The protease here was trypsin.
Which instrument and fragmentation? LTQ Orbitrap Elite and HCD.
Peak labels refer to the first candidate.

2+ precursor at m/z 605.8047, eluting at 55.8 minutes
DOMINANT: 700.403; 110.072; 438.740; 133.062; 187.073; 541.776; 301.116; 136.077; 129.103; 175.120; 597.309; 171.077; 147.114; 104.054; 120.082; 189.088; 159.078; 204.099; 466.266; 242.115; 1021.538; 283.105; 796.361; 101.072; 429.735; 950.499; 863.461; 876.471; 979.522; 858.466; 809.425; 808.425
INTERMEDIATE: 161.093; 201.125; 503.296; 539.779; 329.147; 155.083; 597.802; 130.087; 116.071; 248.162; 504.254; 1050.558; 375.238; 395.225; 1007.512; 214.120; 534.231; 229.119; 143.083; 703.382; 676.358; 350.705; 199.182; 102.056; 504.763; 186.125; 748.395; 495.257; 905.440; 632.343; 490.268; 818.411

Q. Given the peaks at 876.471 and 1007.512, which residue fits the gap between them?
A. Measured gap 131.041 versus residue mass 131.040: a match to methionine (M).

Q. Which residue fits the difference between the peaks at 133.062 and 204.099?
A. The gap equals 71.037 and corresponds to alanine (A), which has a residue mass of 71.037.

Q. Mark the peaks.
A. [(133.062, "y1+ +N"), (204.099, "y2+ +A"), (676.358, "b6+"), (395.225, "b7++ +L"), (876.471, "b8+ +S"), (438.740, "b8++"), (1007.512, "b9+ +M"), (504.254, "b9++"), (539.779, "b10++ +A"), (187.073, "y2-NH3+"), (858.466, "b8-H2O+"), (429.735, "b8-H2O++"), (495.257, "b9-H2O++"), (979.522, "a9+"), (104.054, "imm(M)"), (110.072, "imm(H)")]

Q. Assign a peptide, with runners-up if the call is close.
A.
1. HDRPGLLSMAN (confident)

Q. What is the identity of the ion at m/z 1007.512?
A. The annotation at m/z 1007.512 is b9+, which stands for the first 9 residues (HDRPGLLSM), charge 1+.

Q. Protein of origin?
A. Peptidyl-prolyl cis-trans isomerase (CYP1, P22011), residues 90 to 100 (other genes whose proteins hold it: 1).

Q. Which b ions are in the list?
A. b6, b7, b8, b9 and b10.

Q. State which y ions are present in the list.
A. y1 and y2.